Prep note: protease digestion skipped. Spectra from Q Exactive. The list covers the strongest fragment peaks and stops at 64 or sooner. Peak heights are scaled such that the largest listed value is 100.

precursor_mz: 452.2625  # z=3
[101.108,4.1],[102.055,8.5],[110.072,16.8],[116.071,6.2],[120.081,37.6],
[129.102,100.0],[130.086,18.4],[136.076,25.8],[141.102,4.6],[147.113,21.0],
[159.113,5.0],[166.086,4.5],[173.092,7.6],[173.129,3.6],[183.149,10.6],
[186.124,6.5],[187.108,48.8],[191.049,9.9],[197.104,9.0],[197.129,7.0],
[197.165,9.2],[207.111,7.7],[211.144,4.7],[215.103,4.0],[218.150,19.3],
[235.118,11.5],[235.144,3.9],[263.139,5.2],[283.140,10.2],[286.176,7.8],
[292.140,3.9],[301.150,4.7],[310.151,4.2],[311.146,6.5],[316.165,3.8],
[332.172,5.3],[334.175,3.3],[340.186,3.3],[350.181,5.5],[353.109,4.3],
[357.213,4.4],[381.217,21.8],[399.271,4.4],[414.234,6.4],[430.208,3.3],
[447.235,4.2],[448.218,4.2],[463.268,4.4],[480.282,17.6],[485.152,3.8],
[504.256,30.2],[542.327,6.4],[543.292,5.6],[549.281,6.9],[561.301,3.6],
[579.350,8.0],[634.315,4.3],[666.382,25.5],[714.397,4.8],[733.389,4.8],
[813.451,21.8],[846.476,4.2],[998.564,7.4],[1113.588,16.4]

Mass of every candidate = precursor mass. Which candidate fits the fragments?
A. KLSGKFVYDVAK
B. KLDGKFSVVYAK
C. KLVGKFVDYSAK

Option B: KLDGKFSVVYAK. For the b and y ions, the match counts are 4 for A, 12 for B and 4 for C.

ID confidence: 99%
Fragment ions: 101.108 is a1 | 120.081 is immonium F | 129.102 is y1-H2O | 130.086 is y1-NH3 | 136.076 is immonium Y | 147.113 is y1 | 218.150 is y2 | 286.176 is int. SVV | 301.150 is int. DGK | 316.165 is int. FSV-H2O | 334.175 is int. FSV | 340.186 is b3-NH3 | 357.213 is b3 | 381.217 is y3 | 414.234 is b4 | 448.218 is int. DGKF | 480.282 is y4 | 542.327 is b5 | 579.350 is y5 | 666.382 is y6 | 813.451 is y7 | 998.564 is y9 | 1113.588 is y10